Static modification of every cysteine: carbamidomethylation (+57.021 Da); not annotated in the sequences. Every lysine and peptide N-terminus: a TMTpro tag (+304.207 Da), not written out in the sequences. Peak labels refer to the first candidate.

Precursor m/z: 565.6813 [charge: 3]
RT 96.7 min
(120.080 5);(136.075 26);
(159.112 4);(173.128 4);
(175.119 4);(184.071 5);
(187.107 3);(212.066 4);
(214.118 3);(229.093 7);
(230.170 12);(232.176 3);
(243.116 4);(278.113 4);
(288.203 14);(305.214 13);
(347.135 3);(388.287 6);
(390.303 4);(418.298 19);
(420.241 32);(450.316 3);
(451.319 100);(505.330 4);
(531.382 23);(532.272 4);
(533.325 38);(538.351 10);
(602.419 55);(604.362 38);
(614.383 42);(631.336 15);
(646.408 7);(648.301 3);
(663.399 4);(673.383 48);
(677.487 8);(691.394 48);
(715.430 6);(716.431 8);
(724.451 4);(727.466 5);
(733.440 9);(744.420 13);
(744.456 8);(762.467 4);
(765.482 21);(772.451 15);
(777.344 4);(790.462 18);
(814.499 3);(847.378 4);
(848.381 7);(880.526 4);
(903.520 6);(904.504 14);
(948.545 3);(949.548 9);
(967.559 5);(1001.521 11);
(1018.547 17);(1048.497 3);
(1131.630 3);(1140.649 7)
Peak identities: y1 (451.319); b4 (691.394); b4-H2O (673.383); b3 (604.362); b2 (533.325); b1 (420.241); b5 (790.462); b7 (1018.547); b5-H2O (772.451); b6 (904.504); whole tag (305.214); b7-NH3 (1001.521); y3 (677.487); internal NN (229.093); a2 (505.330); a5 (762.467); internal SV-CO (159.112); a4 (663.399); internal VN (214.118); b8 (1131.630); internal SV (187.107)
Candidate: DLASVNNLLK - confident
Mods: only the fixed ones; Elemental formula: C63[13C]14H133N15[15N]4O22; Monoisotopic mass: 1694.0224 Da; Mass error: -0.2 ppm; Protein match: Spectrin alpha chain, non-erythrocytic 1 (Sptan1, P16546); Species: Mus musculus; Measured neutral mass: 1694.022 Da
Looks chimeric with: LLAYNSLYK, 3+, precursor 565.01. Ions: b2 (531.382); b3 (602.419); y2 (614.383); y3 (727.466); b4 (765.482); y4 (814.499)

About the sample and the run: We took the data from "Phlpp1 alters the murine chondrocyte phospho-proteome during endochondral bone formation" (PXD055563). Species sampled: Mus musculus. Conditions of this sample: material: chondrocytes; extract: total protein (unenriched); fraction: 01. Protein cleavage by trypsin. Measured on Orbitrap Fusion Lumos.